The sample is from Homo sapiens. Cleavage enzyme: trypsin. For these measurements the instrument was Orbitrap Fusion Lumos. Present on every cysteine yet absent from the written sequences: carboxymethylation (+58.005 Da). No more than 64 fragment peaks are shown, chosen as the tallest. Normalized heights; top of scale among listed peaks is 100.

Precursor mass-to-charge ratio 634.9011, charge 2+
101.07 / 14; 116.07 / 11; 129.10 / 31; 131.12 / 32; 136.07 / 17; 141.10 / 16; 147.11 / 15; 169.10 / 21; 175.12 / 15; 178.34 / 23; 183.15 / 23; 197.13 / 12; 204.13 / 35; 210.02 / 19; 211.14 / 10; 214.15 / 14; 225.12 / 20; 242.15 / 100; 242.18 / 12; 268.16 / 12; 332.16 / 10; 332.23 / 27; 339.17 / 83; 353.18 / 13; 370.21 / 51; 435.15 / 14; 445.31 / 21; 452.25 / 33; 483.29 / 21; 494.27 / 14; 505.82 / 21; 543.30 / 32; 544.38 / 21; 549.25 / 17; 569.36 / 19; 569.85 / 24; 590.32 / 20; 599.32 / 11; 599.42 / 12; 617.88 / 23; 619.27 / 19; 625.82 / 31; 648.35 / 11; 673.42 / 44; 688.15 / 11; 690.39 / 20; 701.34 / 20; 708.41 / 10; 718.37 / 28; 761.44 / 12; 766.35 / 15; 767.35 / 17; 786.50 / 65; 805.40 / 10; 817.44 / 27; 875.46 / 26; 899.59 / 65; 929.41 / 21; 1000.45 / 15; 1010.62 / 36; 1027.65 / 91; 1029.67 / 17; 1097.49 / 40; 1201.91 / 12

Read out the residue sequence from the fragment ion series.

The neutral mass is 1267.788 Da for the 2+ precursor at m/z 634.9011.

y ladder (C-terminus first), start = water + proton (19.018):
y1 147.11: +128.09 = K
y2 204.13: +57.02 = G
y3 332.23: +128.10 = K
y4 445.31: +113.08 = L/I
y5 544.38: +99.07 = V
y6 673.42: +129.04 = E
y7 786.50: +113.08 = L/I
y8 899.59: +113.09 = L/I
y9 1027.65: +128.06 = Q
Subtract the last y ion from the whole peptide (MH+): 241.14 = a gap that fits L/I + Q (order open)

Beginning at a proton (1.007), read the b ions from the N-terminus:
b2 242.15: +241.14 = a gap that fits L/I + Q (order open)
b3 370.21: +128.06 = Q
b4 483.29: +113.08 = L/I

The steps fix {241.14}QLLEVLKGK, where a mass stands for residues that they leave open. Each L may be isoleucine.

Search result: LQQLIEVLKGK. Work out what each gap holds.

The gap of 241.14 is LQ, calculated 241.143.
Its calculated mass is 1267.786 Da, and the precursor gives 1267.788.

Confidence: firm
Peak annotations:
- 101.07: immonium Q
- 129.10: y1-H2O
- 147.11: y1
- 204.13: y2
- 214.15: a2
- 225.12: b2-NH3
- 242.15: b2
- 332.23: y3
- 353.18: b3-NH3
- 370.21: b3
- 445.31: y4
- 483.29: b4
- 505.82: y9-NH3^2
- 544.38: y5
- 569.36: y10-H2O^2
- 569.85: y10-NH3^2
- 673.42: y6
- 786.50: y7
- 899.59: y8
- 1010.62: y9-NH3
- 1027.65: y9
Probable co-eluting peptide: VHSAVITVPAYFNDSQR (3+, m/z 635.33): y1 175.12, b5 494.27, y5 619.27, b7 708.41, y6 766.35, y7 929.41, y8 1000.45